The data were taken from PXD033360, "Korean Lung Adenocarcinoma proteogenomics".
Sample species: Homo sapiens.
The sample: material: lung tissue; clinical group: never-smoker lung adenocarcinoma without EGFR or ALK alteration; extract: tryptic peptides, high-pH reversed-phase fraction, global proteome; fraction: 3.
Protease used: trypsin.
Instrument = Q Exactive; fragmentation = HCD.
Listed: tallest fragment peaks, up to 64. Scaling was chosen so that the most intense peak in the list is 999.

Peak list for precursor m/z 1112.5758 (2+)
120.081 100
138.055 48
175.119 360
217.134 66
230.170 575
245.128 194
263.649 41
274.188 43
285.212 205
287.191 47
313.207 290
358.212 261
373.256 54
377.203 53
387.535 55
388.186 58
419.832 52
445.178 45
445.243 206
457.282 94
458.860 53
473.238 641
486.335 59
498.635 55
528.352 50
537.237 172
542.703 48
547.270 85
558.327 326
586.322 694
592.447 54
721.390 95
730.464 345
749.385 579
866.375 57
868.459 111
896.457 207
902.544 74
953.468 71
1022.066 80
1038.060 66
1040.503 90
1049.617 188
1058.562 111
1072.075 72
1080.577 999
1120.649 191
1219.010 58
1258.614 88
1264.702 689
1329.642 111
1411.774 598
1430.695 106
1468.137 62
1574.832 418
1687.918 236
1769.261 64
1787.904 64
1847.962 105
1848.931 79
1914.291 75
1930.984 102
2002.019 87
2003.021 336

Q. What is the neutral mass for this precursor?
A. It comes to 2223.137 Da, via (m/z − 1.00728) × 2.

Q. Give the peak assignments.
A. y1 (175.119); y2 (274.188); y3 (373.256); y4 (486.335); y6 (730.464); y8 (902.544); y9 (1049.617); y10 (1120.649); y12 (1264.702); y13 (1411.774); y14 (1574.832); y15 (1687.918); y16 (1847.962); b1 (377.203); b2 (537.237); b2-CH4SO (473.238); b3-CH4SO (586.322); b4-CH4SO (749.385); b5-CH4SO (896.457); b7-CH4SO (1040.503); b9-CH4SO (1258.614); b10-CH4SO (1329.642); b11-CH4SO (1430.695); b14-CH4SO (1787.904); parent-CH4SO++ (1080.577); internal-PFL (358.212); internal-PFLV (457.282); immonium F (120.081); intact tag (230.170)

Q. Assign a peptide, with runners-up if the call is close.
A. (tmt)-M(ox)C(cam)LYFGSAFATPFLVVR, confident

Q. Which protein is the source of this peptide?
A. Cytochrome c oxidase subunit 7C, mitochondrial (COX7C, P15954), residues 41 to 57.